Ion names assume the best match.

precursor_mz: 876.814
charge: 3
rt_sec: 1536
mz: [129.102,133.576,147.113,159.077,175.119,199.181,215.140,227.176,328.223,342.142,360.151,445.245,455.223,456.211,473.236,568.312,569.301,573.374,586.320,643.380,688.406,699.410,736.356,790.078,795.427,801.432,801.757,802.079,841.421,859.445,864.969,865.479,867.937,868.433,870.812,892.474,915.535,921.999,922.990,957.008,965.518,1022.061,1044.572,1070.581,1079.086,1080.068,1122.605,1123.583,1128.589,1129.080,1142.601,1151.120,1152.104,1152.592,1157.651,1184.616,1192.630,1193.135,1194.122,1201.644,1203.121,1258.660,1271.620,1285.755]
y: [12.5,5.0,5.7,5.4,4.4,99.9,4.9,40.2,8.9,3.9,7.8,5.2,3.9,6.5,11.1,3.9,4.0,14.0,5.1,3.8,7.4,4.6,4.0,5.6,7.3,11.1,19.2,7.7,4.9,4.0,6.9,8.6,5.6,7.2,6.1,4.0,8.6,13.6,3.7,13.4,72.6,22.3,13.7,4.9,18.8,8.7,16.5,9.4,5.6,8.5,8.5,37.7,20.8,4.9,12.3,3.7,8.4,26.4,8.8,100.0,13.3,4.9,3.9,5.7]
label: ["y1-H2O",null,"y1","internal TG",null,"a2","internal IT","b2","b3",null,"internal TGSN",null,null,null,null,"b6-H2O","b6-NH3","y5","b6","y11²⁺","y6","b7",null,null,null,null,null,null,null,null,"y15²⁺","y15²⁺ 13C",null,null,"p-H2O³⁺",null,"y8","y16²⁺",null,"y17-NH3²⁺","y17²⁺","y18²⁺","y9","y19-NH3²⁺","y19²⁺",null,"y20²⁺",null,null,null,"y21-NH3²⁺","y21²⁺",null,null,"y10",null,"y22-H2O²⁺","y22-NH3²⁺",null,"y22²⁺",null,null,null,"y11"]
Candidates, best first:
- LITGSNISNSNELKIENIDKNAIK: 99%
Formula: C112H194N32O40; Theoretical neutral mass: 2627.4130 Da; Matched intensity: 74%; Bond coverage: 15 of 23; Protein: FIST N domain protein (MMP1305, Q6LXP4); Residues: 284-307; Order not fixed by the main ion series: S10-L13, N17-I18, K20-I23

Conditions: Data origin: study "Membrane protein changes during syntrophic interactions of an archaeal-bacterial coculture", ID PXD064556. The study covers Nitratidesulfovibrio vulgaris str. Hildenborough and Methanococcus maripaludis S2. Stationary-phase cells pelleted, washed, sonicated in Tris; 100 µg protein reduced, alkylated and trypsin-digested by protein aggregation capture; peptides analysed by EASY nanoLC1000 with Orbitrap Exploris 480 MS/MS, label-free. Sample conditions: treatment: monoculture; material: whole cells; medium: CCMA medium, anaerobic, 37 °C; time: stationary phase. The peptides result from digestion with trypsin. Fragmentation: HCD; instrument: Orbitrap Exploris 480.